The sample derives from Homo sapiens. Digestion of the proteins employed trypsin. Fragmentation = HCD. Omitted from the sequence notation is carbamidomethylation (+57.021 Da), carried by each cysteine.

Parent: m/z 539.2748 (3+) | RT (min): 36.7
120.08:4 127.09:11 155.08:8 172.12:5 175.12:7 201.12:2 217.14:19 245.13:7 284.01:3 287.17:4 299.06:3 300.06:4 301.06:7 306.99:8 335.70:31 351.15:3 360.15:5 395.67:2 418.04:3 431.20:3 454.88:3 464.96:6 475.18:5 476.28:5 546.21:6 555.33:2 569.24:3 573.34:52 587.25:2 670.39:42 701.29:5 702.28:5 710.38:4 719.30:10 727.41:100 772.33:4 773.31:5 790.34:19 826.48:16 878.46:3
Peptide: MLADSSNAVGPPTTVR, 0.99
Monoisotopic mass: 1614.8036 Da | Matched intensity: 85% | Protein: Extracellular sulfatase Sulf-1 (SULF1, Q8IWU6) | Taxon: Homo sapiens
Peak labels:
120.08 4 n/a
127.09 11 internal GP-CO
155.08 8 internal GP
172.12 5 n/a
175.12 7 y1
201.12 2 internal TV
217.14 19 a2
245.13 7 b2
284.01 3 n/a
287.17 4 y5²⁺
299.06 3 n/a
300.06 4 n/a
301.06 7 n/a
306.99 8 n/a
335.70 31 y6²⁺
351.15 3 n/a
360.15 5 internal SSNA
395.67 2 n/a
418.04 3 n/a
431.20 3 b4
454.88 3 n/a
464.96 6 n/a
475.18 5 n/a
476.28 5 y4
546.21 6 n/a
555.33 2 y5-H2O
569.24 3 n/a
573.34 52 y5
587.25 2 b6-H2O
670.39 42 y6
701.29 5 b7-H2O
702.28 5 b7-NH3
710.38 4 y7-NH3
719.30 10 b7
727.41 100 y7
772.33 4 b8-H2O
773.31 5 b8-NH3
790.34 19 b8
826.48 16 y8
878.46 3 n/a